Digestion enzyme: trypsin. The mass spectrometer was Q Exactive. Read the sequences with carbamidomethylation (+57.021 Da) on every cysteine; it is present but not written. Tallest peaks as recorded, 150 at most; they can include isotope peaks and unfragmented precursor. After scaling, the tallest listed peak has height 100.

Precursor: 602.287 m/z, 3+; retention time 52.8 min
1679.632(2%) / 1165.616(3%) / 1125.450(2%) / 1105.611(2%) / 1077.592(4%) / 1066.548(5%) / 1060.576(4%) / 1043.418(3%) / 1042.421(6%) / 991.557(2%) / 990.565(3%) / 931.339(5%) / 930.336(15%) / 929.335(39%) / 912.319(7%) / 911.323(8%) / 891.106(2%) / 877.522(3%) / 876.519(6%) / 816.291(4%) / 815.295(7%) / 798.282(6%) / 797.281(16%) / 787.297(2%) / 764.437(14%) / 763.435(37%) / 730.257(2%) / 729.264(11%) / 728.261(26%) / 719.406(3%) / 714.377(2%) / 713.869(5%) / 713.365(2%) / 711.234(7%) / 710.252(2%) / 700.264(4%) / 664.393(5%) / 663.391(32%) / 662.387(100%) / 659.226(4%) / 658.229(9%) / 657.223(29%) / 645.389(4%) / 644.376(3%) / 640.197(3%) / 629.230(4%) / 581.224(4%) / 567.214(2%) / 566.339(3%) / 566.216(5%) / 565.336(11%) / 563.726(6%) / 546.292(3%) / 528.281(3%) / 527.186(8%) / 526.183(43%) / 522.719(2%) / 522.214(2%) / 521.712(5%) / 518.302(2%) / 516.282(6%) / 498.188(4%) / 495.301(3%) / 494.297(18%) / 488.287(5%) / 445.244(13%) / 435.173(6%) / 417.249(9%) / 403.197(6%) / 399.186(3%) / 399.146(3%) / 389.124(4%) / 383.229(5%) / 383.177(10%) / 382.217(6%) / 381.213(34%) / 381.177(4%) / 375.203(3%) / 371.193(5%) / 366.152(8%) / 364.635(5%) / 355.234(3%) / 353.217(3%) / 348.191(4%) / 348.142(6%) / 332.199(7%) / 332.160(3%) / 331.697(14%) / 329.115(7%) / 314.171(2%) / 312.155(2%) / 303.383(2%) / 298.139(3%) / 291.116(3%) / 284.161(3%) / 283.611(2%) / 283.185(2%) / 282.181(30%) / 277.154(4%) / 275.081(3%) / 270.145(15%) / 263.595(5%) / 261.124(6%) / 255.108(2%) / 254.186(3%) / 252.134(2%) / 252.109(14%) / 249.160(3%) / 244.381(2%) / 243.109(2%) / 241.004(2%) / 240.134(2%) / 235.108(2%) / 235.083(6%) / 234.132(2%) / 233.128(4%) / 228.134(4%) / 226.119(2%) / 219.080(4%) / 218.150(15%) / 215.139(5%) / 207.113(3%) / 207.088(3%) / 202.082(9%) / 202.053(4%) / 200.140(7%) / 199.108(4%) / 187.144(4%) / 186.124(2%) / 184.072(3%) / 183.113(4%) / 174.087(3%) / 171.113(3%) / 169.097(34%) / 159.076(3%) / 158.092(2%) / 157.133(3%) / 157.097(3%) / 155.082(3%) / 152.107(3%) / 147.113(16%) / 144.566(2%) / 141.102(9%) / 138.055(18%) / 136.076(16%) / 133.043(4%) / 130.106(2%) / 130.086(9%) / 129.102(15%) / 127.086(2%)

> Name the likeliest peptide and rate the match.
HNNCMASNLTPAIYAK
Probability correct: 99%

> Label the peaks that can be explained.
ion	m/z
y1-H2O	129.102
y1-NH3	130.086
y1-H2O isotope	130.106
imm C(cam)	133.043
imm Y	136.076
PA-CO internal	141.102
y1	147.113
AS internal	159.076
PA internal	169.097
TP-CO internal	171.113
SN-CO internal	174.087
SN-H2O internal	184.072
LT-CO internal	187.144
TP internal	199.108
y2-H2O	200.140
SN internal	202.082
YA-CO internal	207.113
LT internal	215.139
y2	218.150
NL internal	228.134
b2-NH3	235.083
YA internal	235.108
IY-CO internal	249.160
b2	252.109
TPA-H2O internal	252.134
b4 2+	263.595
TPA internal	270.145
NC internal	275.081
IY internal	277.154
PAI internal	282.181
PAI internal isotope	283.185
b5 2+	329.115
y6 2+	331.697
y6 2+ isotope	332.199
b3-H2O	348.142
AIY internal	348.191
b6 2+	364.635
b3	366.152
y3	381.213
y3 isotope	382.217
LTPA internal	383.229
NNC internal	389.124
b7-H2O 2+	399.146
PAIY internal	445.244
y4	494.297
y4 isotope	495.301
a4	498.188
PAIYA internal	516.282
b9 2+	521.712
b9 2+ isotope	522.214
b9 2+ 2nd isotope	522.719
b4	526.183
b4 isotope	527.186
b10-NH3 2+	563.726
y5	565.336
y5 isotope	566.339
a5	629.230
b5-NH3	640.197
b5	657.223
b5 isotope	658.229
y6	662.387
y6 isotope	663.391
y6 2nd isotope	664.393
a6	700.264
b6-H2O	710.252
b6-NH3	711.234
b6	728.261
b6 isotope	729.264
y7	763.435
y7 isotope	764.437
a7	787.297
b7-H2O	797.281
b7-H2O isotope	798.282
b7	815.295
b7 isotope	816.291
y8	876.519
y8 isotope	877.522
b8-H2O	911.323
b8-H2O isotope	912.319
b8	929.335
b8 isotope	930.336
b8 2nd isotope	931.339
y9	990.565
b9	1042.421
b9 isotope	1043.418
y10-NH3	1060.576
y10	1077.592
b10-H2O	1125.450

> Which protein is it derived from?
Creatine kinase U-type, mitochondrial (ckmt1, A0A8C4DUQ3), residues 92 to 107.